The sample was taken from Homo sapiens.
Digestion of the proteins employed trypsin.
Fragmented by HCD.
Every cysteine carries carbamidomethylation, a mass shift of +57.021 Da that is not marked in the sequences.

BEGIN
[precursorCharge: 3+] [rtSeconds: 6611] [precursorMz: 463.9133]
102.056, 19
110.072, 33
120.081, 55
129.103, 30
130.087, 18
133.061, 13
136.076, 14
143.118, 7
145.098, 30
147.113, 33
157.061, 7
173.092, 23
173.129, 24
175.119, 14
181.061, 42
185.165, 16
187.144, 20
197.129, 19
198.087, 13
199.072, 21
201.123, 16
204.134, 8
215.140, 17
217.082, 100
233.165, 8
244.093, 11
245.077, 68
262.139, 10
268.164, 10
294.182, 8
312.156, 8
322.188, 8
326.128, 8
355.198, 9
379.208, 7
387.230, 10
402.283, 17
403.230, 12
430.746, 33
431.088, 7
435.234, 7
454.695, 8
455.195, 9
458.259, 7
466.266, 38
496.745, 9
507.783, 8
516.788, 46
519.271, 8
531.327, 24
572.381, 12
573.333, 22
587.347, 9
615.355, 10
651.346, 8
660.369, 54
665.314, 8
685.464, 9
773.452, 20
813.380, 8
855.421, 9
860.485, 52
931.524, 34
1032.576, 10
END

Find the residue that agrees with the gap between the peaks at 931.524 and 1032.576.
Between the peaks lies a gap of 101.052, matching threonine (T), for which the residue mass is 101.048.

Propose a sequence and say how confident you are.
DELTASLEEVRK
Estimated probability: 99%

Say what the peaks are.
{"a2": 217.082, "b2": 245.077, "y5": 660.369, "y7": 860.485, "y9(2+)": 516.788, "y8(2+)": 466.266, "y8": 931.524, "y7(2+)": 430.746, "y1": 147.113, "y1-H2O": 129.103, "internal TA-CO": 145.098, "internal SL-CO": 173.129, "y4": 531.327, "internal TA": 173.092, "y10(2+)": 573.333, "y6": 773.452, "internal LT-CO": 187.144, "immonium E": 102.056, "internal LT-H2O": 197.129, "y1-NH3": 130.087, "y3": 402.283, "internal LT": 215.140, "internal SL": 201.123, "y9": 1032.576, "y6(2+)": 387.230, "y9-H2O(2+)": 507.783}

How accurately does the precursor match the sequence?
m/z calculated: 463.9122. Resulting error: +2.4 ppm.